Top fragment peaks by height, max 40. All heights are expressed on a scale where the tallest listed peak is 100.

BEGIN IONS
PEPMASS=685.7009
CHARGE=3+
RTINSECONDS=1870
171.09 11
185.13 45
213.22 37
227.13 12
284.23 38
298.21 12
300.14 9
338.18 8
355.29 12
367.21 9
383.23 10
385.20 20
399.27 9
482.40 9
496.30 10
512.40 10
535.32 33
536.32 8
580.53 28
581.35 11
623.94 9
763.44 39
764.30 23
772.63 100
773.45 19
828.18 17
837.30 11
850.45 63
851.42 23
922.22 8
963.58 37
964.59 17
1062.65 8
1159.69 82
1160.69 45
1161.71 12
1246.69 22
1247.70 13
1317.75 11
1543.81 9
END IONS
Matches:
- IVAVEPEASPVLSGGNPGPHK, secure, 98%
Formula: C91H147N25O29; Error: +0.6 ppm; Measured neutral mass: 2054.081 Da; Residues whose order the peaks leave open: I1-V2, A3-V4, P6-E7, G14-N16, P17-K21
Peak labels: a2 = 185.13; b2 = 213.22; y2 or b3 = 284.23; a4 or y11³⁺ = 355.29; b4 = 383.23; y10²⁺ = 482.40; b5 = 512.40; y5 = 535.32; y5 M+1 = 536.32; y12²⁺ = 580.53; y13²⁺ = 623.94; y8 = 763.44; y8 M+1 = 764.30; y16²⁺ = 772.63; y17-H2O²⁺ = 828.18; y17²⁺ = 837.30; y9 = 850.45; y9 M+1 = 851.42; y19²⁺ = 922.22; y10 = 963.58; y10 M+1 = 964.59; y11 = 1062.65; y12 = 1159.69; y12 M+1 = 1160.69; y13 = 1246.69; y13 M+1 = 1247.70; y14 = 1317.75; y16 = 1543.81

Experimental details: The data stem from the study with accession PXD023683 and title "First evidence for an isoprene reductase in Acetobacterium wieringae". Cleaved with trypsin. Measured on Orbitrap Fusion Lumos (HCD). Fragment tolerance: 0.5 m/z.